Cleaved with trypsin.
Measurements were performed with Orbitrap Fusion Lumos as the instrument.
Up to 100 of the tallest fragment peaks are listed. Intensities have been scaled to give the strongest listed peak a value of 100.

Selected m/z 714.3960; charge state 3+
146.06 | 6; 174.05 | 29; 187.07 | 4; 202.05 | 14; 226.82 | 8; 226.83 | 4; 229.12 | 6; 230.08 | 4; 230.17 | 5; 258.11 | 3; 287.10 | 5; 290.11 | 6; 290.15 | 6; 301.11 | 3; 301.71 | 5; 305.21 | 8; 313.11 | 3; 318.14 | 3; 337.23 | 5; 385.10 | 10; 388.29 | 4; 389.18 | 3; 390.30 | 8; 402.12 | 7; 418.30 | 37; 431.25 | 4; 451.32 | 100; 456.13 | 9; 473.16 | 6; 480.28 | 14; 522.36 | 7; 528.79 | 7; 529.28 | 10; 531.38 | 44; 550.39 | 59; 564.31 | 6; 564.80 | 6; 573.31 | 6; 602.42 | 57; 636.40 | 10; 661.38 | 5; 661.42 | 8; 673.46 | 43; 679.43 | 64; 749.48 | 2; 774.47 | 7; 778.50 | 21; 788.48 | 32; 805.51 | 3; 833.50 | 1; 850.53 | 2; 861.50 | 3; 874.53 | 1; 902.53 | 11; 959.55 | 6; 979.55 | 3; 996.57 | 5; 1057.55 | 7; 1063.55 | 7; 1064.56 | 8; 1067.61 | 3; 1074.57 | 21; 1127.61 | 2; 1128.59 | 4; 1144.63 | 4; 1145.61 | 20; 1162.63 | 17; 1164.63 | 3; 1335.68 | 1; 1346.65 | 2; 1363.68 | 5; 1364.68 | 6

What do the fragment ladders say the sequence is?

The precursor appears at m/z 714.3960 with charge 3+; its neutral mass is 2140.166 Da.

y ions in order from the C-terminus, measured from water plus a proton (19.018):
y1 451.32: +432.30 = K(+304.21)
y2 550.39: +99.07 = V
y3 679.43: +129.04 = E
y4 778.50: +99.07 = V
y 996.57: +218.07 = tentatively A + M(+15.99), or M + S, order unknown
y 1067.61: +71.04 = A
Subtracting the last y ion from MH+: 1073.56 = an unassigned stretch

b ladder (N-terminus first), start = proton (1.007):
b1 418.30: +417.29 = L/I with the terminal +304.21
b2 531.38: +113.08 = L/I
b3 602.42: +71.04 = A
b4 673.46: +71.04 = A
b5 788.48: +115.02 = D
b6 902.53: +114.05 = N
b7 959.55: +57.02 = G
b8 1074.57: +115.02 = D
b9 1145.61: +71.04 = A
b 1363.68: +218.07 = tentatively A + M(+15.99), or M + S, order unknown

Result: (tmtpro)-LLAADNGDA<gap 218.07>VEVK(tmtpro), incomplete where a mass is shown. Each L may be isoleucine.

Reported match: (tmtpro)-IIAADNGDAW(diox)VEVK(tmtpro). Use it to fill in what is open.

The gap of 218.07 is W(diox), calculated 218.069.
Peptide mass: 2140.166 Da (calculated).

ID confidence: 0.90
Annotated peaks: 187.07 [AD internal], 229.12 [VE internal], 230.08 [DN internal], 258.11 [AAD internal], 287.10 [DNG internal], 290.11 [AW(diox) internal], 290.15 [W(diox)V-CO internal], 301.11 [ADN internal], 305.21 [intact tag], 318.14 [W(diox)V internal], 389.18 [AW(diox)V internal], 390.30 [a1], 402.12 [DNGD internal], 418.30 [b1], 451.32 [y1], 531.38 [b2], 550.39 [y2], 602.42 [b3], 661.42 [y3-H2O], 673.46 [b4], 679.43 [y3], 778.50 [y4], 788.48 [b5], 874.53 [a6], 902.53 [b6], 959.55 [b7], 996.57 [y5], 1057.55 [b8-NH3], 1067.61 [y6], 1074.57 [b8], 1127.61 [b9-H2O], 1128.59 [b9-NH3], 1145.61 [b9], 1164.63 [y7-H2O], 1335.68 [y9-H2O], 1346.65 [b10-NH3], 1363.68 [b10], 1364.68 [b10 iso1]